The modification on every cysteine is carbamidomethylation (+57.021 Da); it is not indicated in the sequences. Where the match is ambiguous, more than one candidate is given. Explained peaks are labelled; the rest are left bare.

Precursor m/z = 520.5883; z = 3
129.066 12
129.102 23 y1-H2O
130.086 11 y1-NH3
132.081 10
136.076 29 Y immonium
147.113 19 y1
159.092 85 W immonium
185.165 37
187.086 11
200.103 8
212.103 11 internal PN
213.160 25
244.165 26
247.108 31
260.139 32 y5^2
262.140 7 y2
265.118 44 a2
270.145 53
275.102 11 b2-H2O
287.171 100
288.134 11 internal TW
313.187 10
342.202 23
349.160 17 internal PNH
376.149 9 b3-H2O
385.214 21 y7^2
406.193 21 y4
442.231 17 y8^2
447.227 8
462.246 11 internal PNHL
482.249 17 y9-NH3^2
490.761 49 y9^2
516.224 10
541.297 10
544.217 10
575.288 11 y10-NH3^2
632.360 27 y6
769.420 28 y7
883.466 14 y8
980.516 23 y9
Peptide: EYTWPNHLLGSDK
Confidence: very high, 99%
Elemental formula: C71H102N18O22
Theoretical neutral mass: 1558.7416 Da
Precursor error: +0.9 ppm
Backbone bonds with an ion: 8 of 12
Protein's organism: Homo sapiens
Order not shown by the fragments: E1-W4, G10-S11

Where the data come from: The sample was sourced from Homo sapiens. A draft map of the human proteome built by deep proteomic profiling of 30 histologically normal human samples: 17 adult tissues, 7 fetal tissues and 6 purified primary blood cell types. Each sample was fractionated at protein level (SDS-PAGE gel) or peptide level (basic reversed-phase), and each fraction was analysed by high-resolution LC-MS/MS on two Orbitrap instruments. Fragmentation type: HCD.